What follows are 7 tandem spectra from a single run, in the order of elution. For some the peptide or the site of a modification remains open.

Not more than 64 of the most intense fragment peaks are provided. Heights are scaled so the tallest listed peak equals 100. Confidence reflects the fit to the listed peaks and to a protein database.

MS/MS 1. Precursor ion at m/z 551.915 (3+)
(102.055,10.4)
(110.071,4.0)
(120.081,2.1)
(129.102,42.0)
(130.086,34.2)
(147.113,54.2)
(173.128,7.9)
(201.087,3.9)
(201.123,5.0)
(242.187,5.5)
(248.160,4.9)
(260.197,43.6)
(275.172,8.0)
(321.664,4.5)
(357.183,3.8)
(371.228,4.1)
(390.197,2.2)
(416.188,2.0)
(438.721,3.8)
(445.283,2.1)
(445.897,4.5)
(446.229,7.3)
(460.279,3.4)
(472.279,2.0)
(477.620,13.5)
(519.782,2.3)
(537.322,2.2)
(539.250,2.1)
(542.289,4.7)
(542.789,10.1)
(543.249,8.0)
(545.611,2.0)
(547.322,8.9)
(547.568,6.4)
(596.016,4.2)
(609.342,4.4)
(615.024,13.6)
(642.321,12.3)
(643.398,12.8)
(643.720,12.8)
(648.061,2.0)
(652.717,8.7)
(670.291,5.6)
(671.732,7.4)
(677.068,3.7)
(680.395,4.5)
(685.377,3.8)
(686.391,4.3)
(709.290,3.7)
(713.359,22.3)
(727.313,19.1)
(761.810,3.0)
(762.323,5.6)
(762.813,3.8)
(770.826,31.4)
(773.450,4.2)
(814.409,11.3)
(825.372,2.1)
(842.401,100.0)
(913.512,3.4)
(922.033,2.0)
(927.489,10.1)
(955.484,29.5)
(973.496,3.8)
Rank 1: LSNGARCSMNTEDGAK
Match confidence: 90%
Lower-ranked matches: -
Monoisotopic mass: 1652.7247 Da
Cleavages seen: 6 of 15
Residues whose order the peaks leave open: G4-E12, G14-A15
Peak identities: 102.06 = imm. E | 129.10 = y1-H2O | 130.09 = y1-NH3 | 147.11 = y1 | 173.13 = a2 | 201.12 = b2 | 275.17 = y3 | 390.20 = y4 | 670.29 = y13^2 | 727.31 = y14^2 | 770.83 = y15^2
Likely interfering peptide: REQEVAELK/2 at m/z 551.30, with 260.20 = y2 | 460.28 = y4 | 543.25 = b4 | 642.32 = b5 | 713.36 = b6 | 842.40 = b7 | 955.48 = b8

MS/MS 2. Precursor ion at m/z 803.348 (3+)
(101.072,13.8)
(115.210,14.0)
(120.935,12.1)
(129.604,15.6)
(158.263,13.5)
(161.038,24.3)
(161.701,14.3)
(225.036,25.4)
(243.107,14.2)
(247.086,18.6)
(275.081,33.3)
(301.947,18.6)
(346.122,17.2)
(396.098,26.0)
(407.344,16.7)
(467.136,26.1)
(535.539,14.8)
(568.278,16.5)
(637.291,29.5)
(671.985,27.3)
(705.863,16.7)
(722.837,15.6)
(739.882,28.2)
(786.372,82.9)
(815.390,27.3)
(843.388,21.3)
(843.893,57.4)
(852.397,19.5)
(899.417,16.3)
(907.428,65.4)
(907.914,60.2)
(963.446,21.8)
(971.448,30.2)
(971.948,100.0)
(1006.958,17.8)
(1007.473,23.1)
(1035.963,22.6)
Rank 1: IGPQHAATNASHGSNQGGQQAGGGCC
Match confidence: 60%
Lower-ranked matches: -
Peak identities: 101.07 = imm. Q | 225.04 = y2 | 243.11 = int. QGG | 275.08 = int. GGGC | 396.10 = y5 | 467.14 = y6 | 786.37 = b16^2 | 843.39 = b18^2 | 907.43 = b19^2 | 971.45 = b20^2 | 1006.96 = b21^2

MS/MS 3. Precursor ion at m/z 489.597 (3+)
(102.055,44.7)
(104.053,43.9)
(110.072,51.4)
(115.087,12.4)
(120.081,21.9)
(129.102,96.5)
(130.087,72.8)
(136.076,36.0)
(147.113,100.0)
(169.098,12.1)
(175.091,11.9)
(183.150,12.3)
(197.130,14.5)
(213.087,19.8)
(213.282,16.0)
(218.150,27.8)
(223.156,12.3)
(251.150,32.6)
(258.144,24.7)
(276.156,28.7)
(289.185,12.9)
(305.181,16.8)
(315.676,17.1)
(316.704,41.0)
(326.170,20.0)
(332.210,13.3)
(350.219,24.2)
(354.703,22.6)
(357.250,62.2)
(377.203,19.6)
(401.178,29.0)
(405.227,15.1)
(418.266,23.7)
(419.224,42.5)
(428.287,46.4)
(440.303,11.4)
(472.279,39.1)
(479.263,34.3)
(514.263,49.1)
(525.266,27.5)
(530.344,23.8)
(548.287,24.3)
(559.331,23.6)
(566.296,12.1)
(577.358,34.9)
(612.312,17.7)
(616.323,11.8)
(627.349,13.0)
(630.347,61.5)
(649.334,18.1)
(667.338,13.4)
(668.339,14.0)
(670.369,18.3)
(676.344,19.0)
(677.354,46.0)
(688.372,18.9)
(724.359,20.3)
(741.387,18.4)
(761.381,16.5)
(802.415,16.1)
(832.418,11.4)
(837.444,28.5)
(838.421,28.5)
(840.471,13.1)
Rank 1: LGLRHMEPDLSAK
Match confidence: 99%
Lower-ranked matches: -
Monoisotopic mass: 1465.7711 Da
Cleavages seen: 9 of 12
Residues whose order the peaks leave open: G2-R4, P8-D9
Peak identities: 102.06 = imm. E | 104.05 = imm. M | 110.07 = imm. H | 129.10 = y1-H2O | 130.09 = y1-NH3 | 147.11 = y1 | 218.15 = y2 | 258.14 = y5-H2O^2 | 289.19 = b5^2 | 305.18 = y3 | 315.68 = y6^2 | 326.17 = int. PDL | 354.70 = b6^2 | 418.27 = y4 | 419.22 = b7^2 | 440.30 = b4 | 525.27 = b9^2 | 577.36 = b5 | 616.32 = b11-H2O^2 | 630.35 = y6 | 668.34 = y12-H2O^2 | 677.35 = y12^2 | 741.39 = y7-H2O | 837.44 = b7
Likely interfering peptide: HLVESTNEMAPLK/3 at m/z 490.25, with 251.15 = b2 | 350.22 = b3 | 357.25 = y3 | 428.29 = y4 | 479.26 = b4 | 559.33 = y5 | 566.30 = b5 | 667.34 = b6 | 688.37 = y6 | 802.42 = y7

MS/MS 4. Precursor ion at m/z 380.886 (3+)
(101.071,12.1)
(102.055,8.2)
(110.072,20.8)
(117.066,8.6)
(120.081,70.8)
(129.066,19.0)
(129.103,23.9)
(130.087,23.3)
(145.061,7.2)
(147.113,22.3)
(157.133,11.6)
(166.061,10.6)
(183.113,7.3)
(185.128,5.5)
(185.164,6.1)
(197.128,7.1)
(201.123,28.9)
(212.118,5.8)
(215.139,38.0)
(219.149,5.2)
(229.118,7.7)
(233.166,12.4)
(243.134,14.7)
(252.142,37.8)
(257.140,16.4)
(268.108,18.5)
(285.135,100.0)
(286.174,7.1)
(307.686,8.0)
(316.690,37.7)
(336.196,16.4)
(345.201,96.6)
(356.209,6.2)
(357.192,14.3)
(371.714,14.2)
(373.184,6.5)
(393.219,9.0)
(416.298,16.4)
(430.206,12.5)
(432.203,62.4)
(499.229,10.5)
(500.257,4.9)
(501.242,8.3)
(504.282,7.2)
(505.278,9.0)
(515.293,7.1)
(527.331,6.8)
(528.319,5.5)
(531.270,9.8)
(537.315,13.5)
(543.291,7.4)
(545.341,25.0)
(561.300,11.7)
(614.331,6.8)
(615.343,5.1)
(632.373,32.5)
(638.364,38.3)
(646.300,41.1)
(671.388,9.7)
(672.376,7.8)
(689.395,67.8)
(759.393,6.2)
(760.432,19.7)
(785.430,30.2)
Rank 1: LELFTSRFK
Match confidence: 99%
Lower-ranked matches: -
Monoisotopic mass: 1139.6339 Da
Cleavages seen: 5 of 8
Residues whose order the peaks leave open: L1-E2, S6-F8
Peak identities: 102.06 = imm. E | 120.08 = imm. F | 129.10 = y1-H2O | 130.09 = y1-NH3 | 147.11 = y1 | 215.14 = a2 | 243.13 = b2 | 393.22 = y6^2 | 505.28 = y8-H2O^2 | 537.32 = y4 | 638.36 = y5 | 785.43 = y6
Likely interfering peptide: FHFVDLAGSERLK/4 at m/z 380.46, with 285.14 = b2 | 416.30 = y3 | 432.20 = b3 | 531.27 = b4 | 545.34 = y4 | 632.37 = y5 | 646.30 = b5 | 689.40 = y6 | 760.43 = y7

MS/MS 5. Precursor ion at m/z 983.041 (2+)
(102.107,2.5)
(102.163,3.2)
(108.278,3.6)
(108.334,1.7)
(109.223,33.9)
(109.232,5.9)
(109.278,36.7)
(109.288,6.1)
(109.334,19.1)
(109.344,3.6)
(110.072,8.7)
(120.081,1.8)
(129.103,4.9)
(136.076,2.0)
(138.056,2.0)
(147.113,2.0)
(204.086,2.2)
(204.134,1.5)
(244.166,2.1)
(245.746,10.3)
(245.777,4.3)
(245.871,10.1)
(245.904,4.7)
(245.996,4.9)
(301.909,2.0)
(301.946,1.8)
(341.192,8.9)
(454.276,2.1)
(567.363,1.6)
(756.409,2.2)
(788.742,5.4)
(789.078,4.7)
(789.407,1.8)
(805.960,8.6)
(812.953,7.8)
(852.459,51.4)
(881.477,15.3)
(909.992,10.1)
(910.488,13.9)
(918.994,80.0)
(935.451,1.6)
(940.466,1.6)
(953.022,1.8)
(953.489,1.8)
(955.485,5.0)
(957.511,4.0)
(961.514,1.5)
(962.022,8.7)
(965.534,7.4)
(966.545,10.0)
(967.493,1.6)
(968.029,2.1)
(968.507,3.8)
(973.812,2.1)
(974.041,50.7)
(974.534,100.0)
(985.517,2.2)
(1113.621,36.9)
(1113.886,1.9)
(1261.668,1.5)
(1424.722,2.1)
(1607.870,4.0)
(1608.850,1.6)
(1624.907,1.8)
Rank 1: GAPERILDRCSSILLHGK
Match confidence: 99%
Lower-ranked matches: -
Monoisotopic mass: 1964.0626 Da
Cleavages seen: 9 of 17
Residues whose order the peaks leave open: G1-A2, P3-E4, R5-D8, C10-I13
Peak identities: 110.07 = imm. H | 129.10 = y1-H2O | 147.11 = y1 | 204.13 = y2 | 341.19 = y3 | 454.28 = y4 | 567.36 = y5 | 756.41 = b14^2 | 805.96 = y14^2 | 812.95 = b15^2 | 852.46 = b8 | 881.48 = b16^2 | 909.99 = b17^2 | 910.49 = y16-NH3^2 | 918.99 = y16^2 | 957.51 = y9 | 974.04 = parent-H2O^2 | 974.53 = parent-NH3^2 | 1113.62 = y10 | 1607.87 = b15-NH3 | 1624.91 = b15

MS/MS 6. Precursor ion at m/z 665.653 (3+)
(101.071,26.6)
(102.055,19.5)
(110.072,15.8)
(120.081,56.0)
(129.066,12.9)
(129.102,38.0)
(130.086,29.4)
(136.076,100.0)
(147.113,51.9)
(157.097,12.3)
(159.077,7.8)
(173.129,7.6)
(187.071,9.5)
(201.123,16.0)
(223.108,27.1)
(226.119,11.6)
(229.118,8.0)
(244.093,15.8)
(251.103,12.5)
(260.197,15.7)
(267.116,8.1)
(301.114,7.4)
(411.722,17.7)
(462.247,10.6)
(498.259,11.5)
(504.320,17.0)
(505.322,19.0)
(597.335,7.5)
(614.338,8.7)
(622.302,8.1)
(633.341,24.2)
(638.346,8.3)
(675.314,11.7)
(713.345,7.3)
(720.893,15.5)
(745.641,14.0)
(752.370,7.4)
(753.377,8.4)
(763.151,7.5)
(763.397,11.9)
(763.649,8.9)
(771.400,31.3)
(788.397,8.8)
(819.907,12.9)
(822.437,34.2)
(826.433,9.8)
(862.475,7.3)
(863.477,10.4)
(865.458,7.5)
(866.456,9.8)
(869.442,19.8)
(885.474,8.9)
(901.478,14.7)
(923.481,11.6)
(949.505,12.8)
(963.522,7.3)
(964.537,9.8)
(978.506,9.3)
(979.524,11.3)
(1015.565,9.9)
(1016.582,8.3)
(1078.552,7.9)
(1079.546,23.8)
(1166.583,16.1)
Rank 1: GENLEAVVCEEPQVTYSK
Match confidence: 90%
Lower-ranked matches: -
Monoisotopic mass: 1993.9303 Da
Cleavages seen: 6 of 17
Residues whose order the peaks leave open: G1-E2, L4-V7, V8-E11, P12-V14, T15-S17
Peak identities: 101.07 = imm. Q | 102.06 = imm. E | 129.10 = y1-H2O | 130.09 = y1-NH3 | 136.08 = imm. Y | 147.11 = y1 | 159.08 = a2 | 187.07 = b2 | 301.11 = b3 | 411.72 = y7^2 | 498.26 = y4 | 713.35 = b7 | 822.44 = y7

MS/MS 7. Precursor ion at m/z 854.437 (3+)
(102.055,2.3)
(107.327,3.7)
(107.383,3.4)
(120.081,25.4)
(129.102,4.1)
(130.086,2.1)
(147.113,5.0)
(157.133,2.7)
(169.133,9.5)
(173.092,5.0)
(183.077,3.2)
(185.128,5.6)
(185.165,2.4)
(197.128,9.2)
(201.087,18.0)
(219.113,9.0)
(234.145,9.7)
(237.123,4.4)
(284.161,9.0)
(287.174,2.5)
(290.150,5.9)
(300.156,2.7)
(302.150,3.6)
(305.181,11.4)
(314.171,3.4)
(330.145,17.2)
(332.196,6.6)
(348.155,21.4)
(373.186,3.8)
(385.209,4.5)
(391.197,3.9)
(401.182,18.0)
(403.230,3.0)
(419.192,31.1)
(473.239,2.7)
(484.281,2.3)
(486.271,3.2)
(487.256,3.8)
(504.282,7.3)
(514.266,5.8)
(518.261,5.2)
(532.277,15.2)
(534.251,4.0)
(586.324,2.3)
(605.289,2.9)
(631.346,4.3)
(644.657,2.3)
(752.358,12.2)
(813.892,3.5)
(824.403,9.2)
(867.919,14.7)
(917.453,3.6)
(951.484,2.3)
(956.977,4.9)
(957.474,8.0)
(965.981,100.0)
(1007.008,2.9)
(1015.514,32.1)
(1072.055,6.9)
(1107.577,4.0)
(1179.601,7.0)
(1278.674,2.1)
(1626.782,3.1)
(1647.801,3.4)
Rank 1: EAFAIVPVSPAEVRDLDFANDASK
Match confidence: 99%
Lower-ranked matches: -
Monoisotopic mass: 2560.2809 Da
Cleavages seen: 14 of 23
Residues whose order the peaks leave open: E1-A2, P10-D17, N20-D21
Peak identities: 102.06 = a1 | 120.08 = imm. F | 129.10 = y1-H2O | 130.09 = y1-NH3 | 147.11 = y1 | 157.13 = int. AI-CO | 169.13 = int. VP-CO | 173.09 = a2 | 183.08 = b2-H2O | 185.13 = int. AI | 197.13 = int. VP | 201.09 = b2 | 219.11 = int. AF | 234.15 = y2 | 284.16 = int. PVS | 287.17 = y3-H2O | 290.15 = int. AFA | 300.16 = int. AEV | 305.18 = y3 | 330.15 = b3-H2O | 332.20 = int. FAI | 348.16 = b3 | 391.20 = a4 | 401.18 = b4-H2O | 419.19 = b4 | 504.28 = a5 | 514.27 = b5-H2O | 532.28 = b5 | 534.25 = y5 | 605.29 = y6 | 631.35 = b6 | 752.36 = y7 | 824.40 = y15^2 | 867.92 = y16^2 | 917.45 = y17^2 | 956.98 = y18-H2O^2 | 957.47 = y18-NH3^2 | 965.98 = y18^2 | 1007.01 = y19-NH3^2 | 1015.51 = y19^2 | 1072.06 = y20^2 | 1107.58 = y21^2 | 1647.80 = y15

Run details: The sample comes from Mus musculus. The sample: strain: C57BL/10J; extract: SDS lysate, MED FASP LysC and trypsin digest. The digesting enzyme was trypsin. These are HCD spectra acquired on Q Exactive HF.